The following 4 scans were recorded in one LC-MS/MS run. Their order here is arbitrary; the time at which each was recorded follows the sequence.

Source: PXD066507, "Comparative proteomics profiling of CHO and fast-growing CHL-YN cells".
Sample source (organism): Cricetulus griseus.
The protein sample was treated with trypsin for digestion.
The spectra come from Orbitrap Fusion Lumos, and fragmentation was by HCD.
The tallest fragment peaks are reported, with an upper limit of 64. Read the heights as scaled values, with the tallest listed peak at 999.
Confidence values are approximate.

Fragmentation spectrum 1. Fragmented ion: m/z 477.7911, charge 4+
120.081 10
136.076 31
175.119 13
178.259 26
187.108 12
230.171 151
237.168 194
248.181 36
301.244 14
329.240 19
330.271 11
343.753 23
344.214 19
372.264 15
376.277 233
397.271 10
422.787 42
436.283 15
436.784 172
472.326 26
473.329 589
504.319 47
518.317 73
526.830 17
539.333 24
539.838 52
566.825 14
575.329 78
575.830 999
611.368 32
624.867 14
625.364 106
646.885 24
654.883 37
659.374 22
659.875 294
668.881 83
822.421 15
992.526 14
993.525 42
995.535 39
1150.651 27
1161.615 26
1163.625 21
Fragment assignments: {"imm. Y": 136.076, "internal VS": 187.108, "tag ion": 230.171, "y2 2+": 237.168, "a1": 301.244, "b1": 329.240, "b2 2+": 343.753, "b3 2+": 372.264, "y1": 376.277, "b4 2+": 436.784, "y2": 473.329, "b5 2+": 518.317, "b6-H2O 2+": 566.825, "b6 2+": 575.830, "b7 2+": 625.364, "b8-H2O 2+": 659.875, "b8 2+": 668.881, "b6": 1150.651}
Candidate peptides:
#1 (+229.16)-VK(+229.16)GEYDVSVPK(+229.16) (almost certain, 99%)
Eluted at 48.0 min

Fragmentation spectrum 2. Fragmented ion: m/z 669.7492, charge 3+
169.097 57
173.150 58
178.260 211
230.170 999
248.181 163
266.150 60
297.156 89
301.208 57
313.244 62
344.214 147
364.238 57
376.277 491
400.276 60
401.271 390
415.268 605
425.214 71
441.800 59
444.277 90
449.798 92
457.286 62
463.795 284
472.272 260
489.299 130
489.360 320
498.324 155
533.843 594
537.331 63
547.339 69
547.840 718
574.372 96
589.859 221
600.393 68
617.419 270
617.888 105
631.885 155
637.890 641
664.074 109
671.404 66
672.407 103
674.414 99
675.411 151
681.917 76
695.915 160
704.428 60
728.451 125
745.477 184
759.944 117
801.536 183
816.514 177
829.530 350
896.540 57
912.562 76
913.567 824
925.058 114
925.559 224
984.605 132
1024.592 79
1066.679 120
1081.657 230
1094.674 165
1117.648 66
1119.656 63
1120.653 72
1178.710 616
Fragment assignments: {"internal PA": 169.097, "tag ion": 230.170, "internal PPA": 266.150, "internal PAQ": 297.156, "b1": 344.214, "y1": 376.277, "b3 2+": 415.268, "internal PAQQ": 425.214, "a2": 444.277, "y6 2+": 457.286, "b4 2+": 463.795, "b2": 472.272, "y2": 489.360, "b6 2+": 547.840, "y9 2+": 589.859, "y3-NH3": 600.393, "y3": 617.419, "b8 2+": 631.885, "precursor-NH3 3+": 664.074, "b9 2+": 695.915, "y4-NH3": 728.451, "y4": 745.477, "b10 2+": 759.944, "a3": 801.536, "y5": 816.514, "b3": 829.530, "y6-NH3": 896.540, "y6": 913.567, "y7": 984.605, "a6": 1066.679, "y8": 1081.657, "b6": 1094.674, "y9": 1178.710}
Candidate peptides:
#1 (+229.16)-NQK(+229.16)PPAPAQQLK(+229.16) (almost certain, 99%)
Eluted at 36.2 min

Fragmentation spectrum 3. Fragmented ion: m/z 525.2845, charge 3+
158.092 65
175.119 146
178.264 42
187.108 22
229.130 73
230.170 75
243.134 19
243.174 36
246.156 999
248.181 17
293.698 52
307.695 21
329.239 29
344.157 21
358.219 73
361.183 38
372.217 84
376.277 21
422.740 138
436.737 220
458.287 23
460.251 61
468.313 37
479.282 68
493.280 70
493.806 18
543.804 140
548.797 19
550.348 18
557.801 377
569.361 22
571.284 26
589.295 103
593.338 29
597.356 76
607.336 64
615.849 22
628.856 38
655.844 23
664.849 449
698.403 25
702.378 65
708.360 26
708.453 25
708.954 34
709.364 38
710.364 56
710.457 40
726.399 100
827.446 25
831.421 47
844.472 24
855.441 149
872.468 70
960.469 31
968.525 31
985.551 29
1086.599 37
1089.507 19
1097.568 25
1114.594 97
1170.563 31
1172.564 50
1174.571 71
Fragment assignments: {"y1-NH3": 158.092, "y1": 175.119, "y2-NH3": 229.130, "tag ion": 230.170, "internal EI": 243.134, "b2 2+": 243.174, "y2": 246.156, "b3 2+": 307.695, "b1": 329.239, "y3-NH3": 344.157, "y3": 361.183, "b4 2+": 372.217, "b5 2+": 436.737, "y4": 460.251, "b2-NH3": 468.313, "b6 2+": 493.280, "b7-H2O 2+": 548.797, "b7 2+": 557.801, "y5-H2O": 571.284, "y5": 589.295, "b3-NH3": 597.356, "b8 2+": 607.336, "b9-H2O 2+": 655.844, "b9 2+": 664.849, "y6": 702.378, "b4-NH3": 726.399, "y7": 831.421, "a5": 844.472, "b5-NH3": 855.441, "b5": 872.468, "y8": 960.469, "b6-NH3": 968.525, "b6": 985.551, "a7": 1086.599, "y9": 1089.507, "b7-NH3": 1097.568, "b7": 1114.594}
Candidate peptides:
#1 (+229.16)-VREEEIEVDAR (almost certain, 99%)
Eluted at 38.2 min

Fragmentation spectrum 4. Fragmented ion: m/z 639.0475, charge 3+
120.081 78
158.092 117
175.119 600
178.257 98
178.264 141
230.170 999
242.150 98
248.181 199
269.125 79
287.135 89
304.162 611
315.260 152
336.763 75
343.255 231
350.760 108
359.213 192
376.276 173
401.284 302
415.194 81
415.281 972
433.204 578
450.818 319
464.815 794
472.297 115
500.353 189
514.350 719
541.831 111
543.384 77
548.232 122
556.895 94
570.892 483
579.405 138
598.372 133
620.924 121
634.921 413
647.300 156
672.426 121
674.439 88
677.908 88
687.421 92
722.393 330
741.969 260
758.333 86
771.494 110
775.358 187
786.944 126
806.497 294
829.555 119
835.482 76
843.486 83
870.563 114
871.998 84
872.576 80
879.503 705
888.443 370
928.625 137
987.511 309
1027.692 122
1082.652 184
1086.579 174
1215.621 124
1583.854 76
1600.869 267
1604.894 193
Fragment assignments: {"y1-NH3": 158.092, "y1": 175.119, "tag ion": 230.170, "internal LQ": 242.150, "y2-NH3": 287.135, "y2": 304.162, "a1": 315.260, "b1": 343.255, "b2 2+": 350.760, "y3-H2O": 415.194, "b3 2+": 415.281, "y3": 433.204, "b4 2+": 464.815, "b5 2+": 514.350, "y4": 548.232, "b6 2+": 570.892, "b7 2+": 634.921, "y5": 647.300, "b9 2+": 741.969, "y6-NH3": 758.333, "y6": 775.358, "y11 2+": 786.944, "b10 2+": 806.497, "b3": 829.555, "y7": 888.443, "b4": 928.625, "y8": 987.511, "b5": 1027.692, "y9": 1086.579, "y10": 1215.621}
Candidate peptides:
#1 (+229.16)-LK(+229.16)EVVLQVDEER (almost certain, 99%)
Eluted at 59.3 min